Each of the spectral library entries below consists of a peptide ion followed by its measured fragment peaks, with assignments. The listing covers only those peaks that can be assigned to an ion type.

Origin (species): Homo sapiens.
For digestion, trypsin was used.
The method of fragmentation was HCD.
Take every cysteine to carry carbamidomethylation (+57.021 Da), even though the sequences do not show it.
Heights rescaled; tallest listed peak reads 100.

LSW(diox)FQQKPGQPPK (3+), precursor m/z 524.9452
120.081	20	F immonium
129.103	29	y1-H2O
147.113	9	y1
173.129	28	a2
201.124	19	b2
244.166	23	y2
257.125	5	int(QQ)
276.134	10	int(FQ)
283.140	7	int(PGQ)
288.098	7	int(SW(diox)-H2O)
306.109	14	int(SW(diox))
312.179	6	y6++
323.208	8	y3-H2O
341.219	100	y3
401.182	7	b3-H2O
411.236	5	int(QKPG)
419.193	5	b3
431.745	5	y8-NH3++
453.178	5	int(SW(diox)F)
495.776	10	y9-NH3++
504.286	5	y9++
577.820	27	y10++
623.352	75	y6
678.346	12	y11-NH3++
686.858	9	y11++
721.366	13	y12-H2O++
721.866	14	y12-H2O++ isotope
730.371	41	y12++
751.446	14	y7
862.481	7	y8-NH3
879.507	9	y8
1007.565	5	y9
Confidence in the match: 90%